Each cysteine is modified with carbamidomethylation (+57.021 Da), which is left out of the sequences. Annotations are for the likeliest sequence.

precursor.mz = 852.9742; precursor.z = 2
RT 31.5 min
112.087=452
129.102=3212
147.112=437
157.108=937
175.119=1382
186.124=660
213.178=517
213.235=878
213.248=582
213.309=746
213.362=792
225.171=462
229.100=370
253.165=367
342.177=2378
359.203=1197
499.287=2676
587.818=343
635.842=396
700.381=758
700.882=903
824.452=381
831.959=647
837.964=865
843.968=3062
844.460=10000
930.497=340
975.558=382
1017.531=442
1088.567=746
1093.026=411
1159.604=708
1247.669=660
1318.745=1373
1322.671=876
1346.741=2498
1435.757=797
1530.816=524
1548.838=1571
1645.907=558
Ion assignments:
y1 +R 175.12
y3 +PS 359.20
y9 930.50
y10 +S 1017.53
y11 +A 1088.57
y12 +A 1159.60
y13 +Y 1322.67
y14 +I 1435.76
y15 +L 1548.84
b9 975.56
b12 +QSG 1247.67
b13 +V 1346.74
b15 +PS 1530.82
y1-H2O 157.11
y3-NH3 342.18
b2-NH3 253.17
a13 1318.75
precursor-H2O²⁺ 843.97
precursor-NH3²⁺ 844.46
imm. R-NH3 112.09
Rank 1: RLIYAASSLQSGVPSR
Reliability: 0.99
Chemical formula: C74H125N23O23; Share of listed intensity explained: 65%; Cleavages seen: 11 of 15; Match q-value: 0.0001; Source protein: Immunoglobulin kappa variable 1-17 (IGKV1-17, P01599); Location: 68-83

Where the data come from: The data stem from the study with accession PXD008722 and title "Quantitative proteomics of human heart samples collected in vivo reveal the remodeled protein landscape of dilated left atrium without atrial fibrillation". Sample from Homo sapiens. Sample conditions: material: right atrium biopsy; clinical group: mitral valve regurgitation; fraction: 5. The digest was prepared with trypsin. The spectra come from Q Exactive, and fragmentation was by HCD.